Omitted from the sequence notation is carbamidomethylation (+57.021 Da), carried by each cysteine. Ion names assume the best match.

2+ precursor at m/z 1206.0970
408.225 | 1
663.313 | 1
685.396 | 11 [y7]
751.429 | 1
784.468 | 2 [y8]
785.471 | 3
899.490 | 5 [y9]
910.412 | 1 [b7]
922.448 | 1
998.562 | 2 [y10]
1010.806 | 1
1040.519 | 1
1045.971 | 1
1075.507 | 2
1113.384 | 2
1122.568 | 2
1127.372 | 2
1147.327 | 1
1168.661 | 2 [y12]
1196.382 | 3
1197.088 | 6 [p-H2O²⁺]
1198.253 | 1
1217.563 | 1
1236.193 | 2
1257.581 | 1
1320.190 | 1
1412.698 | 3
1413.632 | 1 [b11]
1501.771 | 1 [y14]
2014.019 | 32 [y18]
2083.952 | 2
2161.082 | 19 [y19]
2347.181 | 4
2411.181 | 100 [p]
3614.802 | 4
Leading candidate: SYFPQTWM[Oxidation]WGIVDVGPSGLVR
Confidence: 90%
Could also be: -
PTMs: oxidation on M8
Molecular formula: C113H163N27O30S
Intensity explained: 82%
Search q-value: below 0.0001
Measured neutral mass: 2410.179 Da

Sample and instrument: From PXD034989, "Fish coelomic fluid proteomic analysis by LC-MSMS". Digested with trypsin. Mass spectrometer: timsTOF Pro.